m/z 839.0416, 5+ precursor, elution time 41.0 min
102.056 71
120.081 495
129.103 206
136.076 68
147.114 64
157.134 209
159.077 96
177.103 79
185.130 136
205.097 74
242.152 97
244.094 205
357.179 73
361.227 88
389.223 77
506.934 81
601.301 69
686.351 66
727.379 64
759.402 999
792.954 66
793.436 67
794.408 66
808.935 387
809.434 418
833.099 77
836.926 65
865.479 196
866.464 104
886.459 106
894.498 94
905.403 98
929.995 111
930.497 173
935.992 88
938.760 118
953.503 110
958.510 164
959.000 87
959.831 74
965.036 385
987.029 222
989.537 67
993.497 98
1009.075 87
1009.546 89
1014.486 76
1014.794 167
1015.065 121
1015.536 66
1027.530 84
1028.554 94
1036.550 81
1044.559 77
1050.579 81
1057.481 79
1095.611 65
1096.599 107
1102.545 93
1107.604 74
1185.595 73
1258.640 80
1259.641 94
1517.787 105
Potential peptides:
* ALGFVDQELERPM[Oxidation]IGVVNSFNEIVPGHMHLNEITAAVK (confidence 0.90)
Elemental formula: C186H296N50O56S2
Intensity explained: 60%
Bonds covered: 15 of 37
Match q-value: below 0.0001
Protein match: Dihydroxy-acid dehydratase (ilvD, A0A1M6E5L9)
Measured neutral mass: 4190.172 Da
Stretches of unproven order: A1-L2, V5-E10, P12-G15, N18-F20, P25-M28, H29-V37
Annotation: [(147.114, "y1+ +K"), (1095.611, "y10+"), (1517.787, "y14+"), (759.402, "y14++"), (808.935, "y15++ +V"), (865.479, "y16++ +I"), (929.995, "y17++ +E"), (987.029, "y18++ +N"), (185.130, "b2+ +AL"), (242.152, "b3+ +G"), (389.223, "b4+ +F"), (1102.545, "b10+"), (1258.640, "b11+ +R"), (836.926, "b15++"), (886.459, "b16++ +V"), (935.992, "b17++ +V"), (129.103, "y1-H2O+"), (1027.530, "b19-H2O++"), (157.134, "a2+"), (361.227, "a4+"), (177.103, "internal GF-CO"), (205.097, "internal GF"), (244.094, "internal DQ"), (357.179, "internal NEI"), (102.056, "imm(E)"), (120.081, "imm(F)"), (809.434, "y15++ M+1"), (930.497, "y17++ M+1"), (1259.641, "b11+ M+1")]

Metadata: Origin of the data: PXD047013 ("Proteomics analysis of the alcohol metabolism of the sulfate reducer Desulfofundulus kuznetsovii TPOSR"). Material from Desulfofundulus sp. TPOSR was analysed. Sample conditions: strain: TPOSR (DSM 110707); genome: GCF_011393055.1; material: cells; treatment: lactate (20 mM) as electron donor; time: mid-exponential phase. The proteins had been digested by trypsin. MS instrument: Orbitrap Exploris 480 | fragmentation: HCD.